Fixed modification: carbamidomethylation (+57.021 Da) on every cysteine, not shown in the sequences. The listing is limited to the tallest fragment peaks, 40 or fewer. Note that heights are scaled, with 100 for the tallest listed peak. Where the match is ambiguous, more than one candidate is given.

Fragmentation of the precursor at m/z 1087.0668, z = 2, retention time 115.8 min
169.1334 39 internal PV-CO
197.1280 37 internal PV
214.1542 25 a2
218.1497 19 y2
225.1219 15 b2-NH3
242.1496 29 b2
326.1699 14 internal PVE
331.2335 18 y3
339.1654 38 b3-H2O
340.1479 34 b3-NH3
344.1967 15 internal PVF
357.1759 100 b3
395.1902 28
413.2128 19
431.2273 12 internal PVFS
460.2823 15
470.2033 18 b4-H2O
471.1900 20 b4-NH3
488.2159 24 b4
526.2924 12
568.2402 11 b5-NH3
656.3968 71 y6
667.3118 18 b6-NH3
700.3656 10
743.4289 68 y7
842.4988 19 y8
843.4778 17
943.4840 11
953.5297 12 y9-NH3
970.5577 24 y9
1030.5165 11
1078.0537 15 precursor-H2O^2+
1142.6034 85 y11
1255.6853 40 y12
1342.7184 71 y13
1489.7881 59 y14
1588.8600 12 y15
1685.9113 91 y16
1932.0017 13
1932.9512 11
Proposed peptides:
1. QLDMPVFSLGDQVSPVEIAK - confident
Mass error: +2.5 ppm
Protein match: Signal recognition particle protein (ffh, A0ABN3Z955)
Residues: 155-174
Taxon: Bacillus atrophaeus
Observed mass: 2172.119 Da
Order taken from the database: Q1-L2, G10-D11, P15-E17, A19-K20

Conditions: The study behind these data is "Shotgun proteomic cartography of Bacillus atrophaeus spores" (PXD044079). Derived from Bacillus atrophaeus ATCC 9372. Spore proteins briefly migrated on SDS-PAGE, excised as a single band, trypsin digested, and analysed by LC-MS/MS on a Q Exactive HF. Sample details: strain: ATCC 9372; material: spores; extract: SDS-PAGE single band, trypsin digest. enzyme=trypsin. The peptides were measured on Q Exactive HF.